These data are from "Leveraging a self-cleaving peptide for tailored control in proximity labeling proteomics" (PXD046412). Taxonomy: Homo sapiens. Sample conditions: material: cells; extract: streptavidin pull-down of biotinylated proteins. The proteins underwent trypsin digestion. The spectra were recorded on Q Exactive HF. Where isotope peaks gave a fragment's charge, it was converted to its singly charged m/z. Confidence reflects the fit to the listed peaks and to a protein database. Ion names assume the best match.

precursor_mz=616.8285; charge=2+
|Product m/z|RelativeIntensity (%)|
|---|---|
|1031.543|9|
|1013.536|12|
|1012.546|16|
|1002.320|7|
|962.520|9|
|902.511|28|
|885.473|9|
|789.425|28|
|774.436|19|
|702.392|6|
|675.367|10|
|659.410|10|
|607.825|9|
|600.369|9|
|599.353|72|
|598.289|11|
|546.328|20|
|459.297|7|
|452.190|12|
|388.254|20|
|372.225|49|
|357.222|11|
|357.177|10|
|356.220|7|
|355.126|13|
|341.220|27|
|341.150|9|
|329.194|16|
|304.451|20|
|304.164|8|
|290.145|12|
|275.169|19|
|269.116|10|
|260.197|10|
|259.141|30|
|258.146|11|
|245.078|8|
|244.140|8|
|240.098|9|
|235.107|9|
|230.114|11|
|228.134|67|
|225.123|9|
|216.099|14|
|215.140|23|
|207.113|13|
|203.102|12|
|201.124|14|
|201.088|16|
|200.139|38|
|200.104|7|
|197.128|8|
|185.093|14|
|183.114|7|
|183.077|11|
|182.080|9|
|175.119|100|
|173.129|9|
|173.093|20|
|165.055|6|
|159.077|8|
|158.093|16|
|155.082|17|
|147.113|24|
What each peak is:
  147.113 y1 +K
  275.169 y2 +Q
  388.254 y3 +L
  459.297 y4 +A
  546.328 y5 +S
  659.410 y6 +L
  774.436 y7 +D
  902.511 y8 +Q
  203.102 b2 +TT
  258.146 y2-NH3
  885.473 y8-NH3
  1012.546 y9-H2O
  1013.536 y9-NH3
  185.093 b2-H2O
  607.825 precursor-H2O++
  357.177 internal-QDL
Proposed sequence: TTQQDLSALQK (99%)
Elemental formula: C51H89N15O20; Calculated mass: 1231.6408 Da; Precursor error: +1.3 ppm; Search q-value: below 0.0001; From protein: Microtubule-actin cross-linking factor 1, isoforms 1/2/3/4/5 (MACF1, Q9UPN3); Neutral mass: 1231.642 Da; Order not shown by the fragments: none